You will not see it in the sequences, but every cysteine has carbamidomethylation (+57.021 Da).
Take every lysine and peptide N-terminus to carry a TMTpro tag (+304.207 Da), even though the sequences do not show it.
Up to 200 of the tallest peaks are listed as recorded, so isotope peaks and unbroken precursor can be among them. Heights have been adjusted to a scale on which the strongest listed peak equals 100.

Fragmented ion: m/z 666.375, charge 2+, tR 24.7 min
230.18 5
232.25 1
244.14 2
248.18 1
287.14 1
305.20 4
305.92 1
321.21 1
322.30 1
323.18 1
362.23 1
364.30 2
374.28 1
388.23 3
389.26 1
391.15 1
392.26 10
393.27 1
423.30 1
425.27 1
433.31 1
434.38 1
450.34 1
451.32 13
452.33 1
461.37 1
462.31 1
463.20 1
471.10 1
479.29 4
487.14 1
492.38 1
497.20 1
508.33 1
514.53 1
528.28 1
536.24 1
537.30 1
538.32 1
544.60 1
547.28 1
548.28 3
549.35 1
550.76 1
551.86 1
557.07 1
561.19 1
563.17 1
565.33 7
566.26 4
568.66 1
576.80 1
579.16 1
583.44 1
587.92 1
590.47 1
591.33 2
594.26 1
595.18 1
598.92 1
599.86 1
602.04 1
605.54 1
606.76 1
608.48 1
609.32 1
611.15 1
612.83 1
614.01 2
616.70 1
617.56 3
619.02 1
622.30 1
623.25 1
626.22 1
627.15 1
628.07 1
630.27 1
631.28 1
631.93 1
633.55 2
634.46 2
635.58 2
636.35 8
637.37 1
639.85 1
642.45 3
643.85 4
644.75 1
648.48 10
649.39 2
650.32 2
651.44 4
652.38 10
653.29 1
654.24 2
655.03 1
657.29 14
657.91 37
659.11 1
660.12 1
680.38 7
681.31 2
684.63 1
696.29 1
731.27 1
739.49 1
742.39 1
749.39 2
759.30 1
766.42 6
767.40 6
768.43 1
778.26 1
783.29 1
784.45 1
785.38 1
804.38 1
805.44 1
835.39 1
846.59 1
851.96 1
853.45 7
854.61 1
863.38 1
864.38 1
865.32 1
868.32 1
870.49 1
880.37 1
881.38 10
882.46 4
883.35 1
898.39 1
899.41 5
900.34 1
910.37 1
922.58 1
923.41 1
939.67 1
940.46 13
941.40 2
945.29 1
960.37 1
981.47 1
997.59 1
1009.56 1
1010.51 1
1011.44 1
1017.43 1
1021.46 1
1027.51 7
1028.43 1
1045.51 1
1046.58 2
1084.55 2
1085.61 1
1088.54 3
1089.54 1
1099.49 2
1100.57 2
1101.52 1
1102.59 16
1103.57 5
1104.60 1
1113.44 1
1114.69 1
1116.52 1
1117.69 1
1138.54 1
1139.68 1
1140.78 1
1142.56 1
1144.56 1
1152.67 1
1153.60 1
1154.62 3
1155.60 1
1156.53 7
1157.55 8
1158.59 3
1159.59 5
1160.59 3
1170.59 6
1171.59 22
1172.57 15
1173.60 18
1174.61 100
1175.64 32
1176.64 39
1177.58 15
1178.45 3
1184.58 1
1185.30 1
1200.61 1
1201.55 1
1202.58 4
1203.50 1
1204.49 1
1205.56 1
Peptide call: SSSNSNK - 99%
Modifications: only the fixed ones
Explained intensity: 18%
Bonds covered: 6 of 6
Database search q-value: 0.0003
Protein match: AF4/FMR2 family member 4 (AFF4, Q9UHB7)
Taxon: Homo sapiens
Observed mass: 1330.735 Da
Stretches of unproven order: none
Identified fragments: 392.26 b1, 393.27 b1 13C, 451.32 y1 or a2, 479.29 b2, 565.33 y2, 566.26 b3, 652.38 y3, 653.29 y3 13C, 657.29 prec-H2O++, 680.38 b4, 681.31 b4 13C, 766.42 y4, 767.40 b5, 768.43 b5 13C, 881.38 b6, 882.46 b6 13C, 940.46 y6, 941.40 y6 13C

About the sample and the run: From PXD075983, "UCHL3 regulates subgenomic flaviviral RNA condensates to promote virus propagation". Sample species: Homo sapiens. The sample: strain: HEK293; material: streptavidin pulldown of cell lysate; extract: biotinylated proteins (BASU proximity labelling, streptavidin enrichment); mixed conditions: ZIKV sfRNA-BoxB or control RNA motif, Zika virus or mock infection. Digest: trypsin. Instrument: Q Exactive HF (fragmentation by CID). Fragment tolerance: 0.5 m/z.